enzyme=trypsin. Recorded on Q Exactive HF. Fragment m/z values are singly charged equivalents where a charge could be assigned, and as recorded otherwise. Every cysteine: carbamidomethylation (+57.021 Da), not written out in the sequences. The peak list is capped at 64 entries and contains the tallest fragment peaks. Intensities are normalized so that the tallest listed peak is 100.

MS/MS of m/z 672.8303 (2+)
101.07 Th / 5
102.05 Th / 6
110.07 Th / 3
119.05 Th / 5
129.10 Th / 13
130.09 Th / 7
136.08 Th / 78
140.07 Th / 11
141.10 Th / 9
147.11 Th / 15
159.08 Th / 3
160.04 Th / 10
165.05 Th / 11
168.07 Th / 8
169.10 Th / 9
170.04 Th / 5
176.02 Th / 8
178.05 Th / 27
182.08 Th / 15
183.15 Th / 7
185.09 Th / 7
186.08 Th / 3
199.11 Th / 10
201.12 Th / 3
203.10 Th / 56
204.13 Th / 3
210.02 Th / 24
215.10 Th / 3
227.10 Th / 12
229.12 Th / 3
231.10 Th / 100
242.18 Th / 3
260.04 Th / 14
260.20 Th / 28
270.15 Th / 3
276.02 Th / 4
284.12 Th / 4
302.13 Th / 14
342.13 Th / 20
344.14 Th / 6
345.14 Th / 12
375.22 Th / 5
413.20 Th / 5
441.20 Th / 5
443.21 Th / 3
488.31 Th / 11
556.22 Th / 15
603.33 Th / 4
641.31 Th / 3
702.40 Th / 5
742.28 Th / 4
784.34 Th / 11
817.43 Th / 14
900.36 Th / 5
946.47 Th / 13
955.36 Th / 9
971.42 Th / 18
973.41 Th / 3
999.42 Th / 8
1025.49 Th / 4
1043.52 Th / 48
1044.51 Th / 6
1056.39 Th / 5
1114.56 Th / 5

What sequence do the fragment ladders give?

The 2+ precursor ion, m/z 672.8303, has neutral mass 1343.646 Da.

y series from the C-terminal end, starting value H2O + H+ (19.018):
y1 147.11: +128.09 = K
y2 260.20: +113.09 = L/I
y3 375.22: +115.02 = D
y4 488.31: +113.09 = L/I
y5 603.33: +115.02 = D
y6 702.40: +99.07 = V
y7 817.43: +115.03 = D
y8 946.47: +129.04 = E
y9 1043.52: +97.05 = P
y10 1114.56: +71.04 = A
Step from the last y ion to MH+: 230.09 = perhaps E + T, or M + V (order unknown)

Here is the b series, read from the N-terminus and starting from a proton (1.007):
b2 231.10: +230.09 = perhaps E + T, or M + V (order unknown)
b3 302.13: +71.03 = A

Reading, N- to C-terminus: [230.09]APEDVDLDLK (unresolved stretches are given as masses). Each L may be isoleucine.

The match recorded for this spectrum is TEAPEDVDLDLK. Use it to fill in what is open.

230.09 Da is TE, whose residues add up to 230.090.
Peptide mass: 1343.646 Da (calculated).

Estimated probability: 99%
Interpreted peaks: immonium E 102.05, y_1-H2O 129.10, y_1-NH3 130.09, int AP-CO 141.10, y_1 147.11, int AP 169.10, int PE-CO 199.11, int DL-CO 201.12, a_2 203.10, int DV 215.10, int PE 227.10, int DL 229.12, b_2 231.10, y_2-H2O 242.18, y_2 260.20, b_3-H2O 284.12, b_3 302.13, int PED 342.13, int EDV 344.14, y_3 375.22, int DVDL 443.21, y_4 488.31, int PEDVD 556.22, y_5 603.33, y_6 702.40, y_7 817.43, y_8 946.47, y_9 1043.52, y_10 1114.56